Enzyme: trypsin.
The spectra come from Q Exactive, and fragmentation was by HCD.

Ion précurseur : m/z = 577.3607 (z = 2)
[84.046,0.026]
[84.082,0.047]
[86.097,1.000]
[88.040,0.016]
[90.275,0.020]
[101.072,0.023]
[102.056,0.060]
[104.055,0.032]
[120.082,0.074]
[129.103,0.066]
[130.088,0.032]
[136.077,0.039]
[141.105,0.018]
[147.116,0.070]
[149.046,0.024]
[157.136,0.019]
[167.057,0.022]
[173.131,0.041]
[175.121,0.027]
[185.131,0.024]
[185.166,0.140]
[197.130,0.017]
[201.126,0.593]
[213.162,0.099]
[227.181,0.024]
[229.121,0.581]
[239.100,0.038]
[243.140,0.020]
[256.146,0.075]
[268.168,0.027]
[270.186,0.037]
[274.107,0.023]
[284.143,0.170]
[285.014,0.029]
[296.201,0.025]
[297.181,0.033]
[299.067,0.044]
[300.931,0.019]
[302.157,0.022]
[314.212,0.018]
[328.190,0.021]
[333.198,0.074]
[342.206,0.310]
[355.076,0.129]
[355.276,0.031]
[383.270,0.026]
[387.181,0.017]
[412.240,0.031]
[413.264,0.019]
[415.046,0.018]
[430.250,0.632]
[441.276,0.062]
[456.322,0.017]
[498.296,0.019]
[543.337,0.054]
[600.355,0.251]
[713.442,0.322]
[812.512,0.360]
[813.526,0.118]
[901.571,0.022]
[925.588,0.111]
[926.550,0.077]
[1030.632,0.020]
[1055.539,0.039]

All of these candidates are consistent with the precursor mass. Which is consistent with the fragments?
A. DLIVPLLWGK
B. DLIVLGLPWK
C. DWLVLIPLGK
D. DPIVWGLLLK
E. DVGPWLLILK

B: DLIVLGLPWK.

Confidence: confident
Annotated peaks:
84.08,immonium K-17
86.10,immonium L/I
88.04,a1
129.10,y1-18
130.09,y1-17
147.12,y1
185.17,int. IV-28
201.13,a2
213.16,int. IV
229.12,b2
256.15,int. PW-28
268.17,int. GLP
270.19,int. VLG
284.14,int. PW
314.21,a3
333.20,y2
342.21,b3
383.27,int. IVLG
412.24,y3-18
430.25,y3
441.28,b4
543.34,y4
600.36,y5
713.44,y6
812.51,y7